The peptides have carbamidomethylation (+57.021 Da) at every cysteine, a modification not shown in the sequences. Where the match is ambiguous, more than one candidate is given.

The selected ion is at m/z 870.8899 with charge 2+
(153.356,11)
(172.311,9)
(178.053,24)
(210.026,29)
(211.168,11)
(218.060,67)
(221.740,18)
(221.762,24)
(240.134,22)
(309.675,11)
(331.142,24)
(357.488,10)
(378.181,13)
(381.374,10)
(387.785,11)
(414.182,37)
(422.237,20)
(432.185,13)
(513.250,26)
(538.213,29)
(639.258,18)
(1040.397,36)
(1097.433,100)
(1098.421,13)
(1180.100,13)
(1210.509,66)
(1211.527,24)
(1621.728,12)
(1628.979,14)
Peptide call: GCITVIGGGDTATCCAK - 0.99
Modifications: only the fixed ones | Chemical formula: C68H117N21O26S3 | Calculated mass: 1739.7641 Da | Matched intensity: 60% | Bond coverage: 9 of 16 | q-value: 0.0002 | Taxon: Homo sapiens | Neutral mass: 1739.765 Da
Fragment annotation: 1097.433: y11, 218.060: b2, 1210.509: y12, 414.182: b4-H2O, 1040.397: y10, 538.213: y4, 513.250: b5-H2O, 331.142: b3, 639.258: y5, 378.181: y3, 432.185: b4

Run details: Digestion was done with trypsin. Acquisition instrument: Orbitrap Fusion. The peak lists were processed by MaxQuant, which moves fragments of known charge to their 1+ m/z.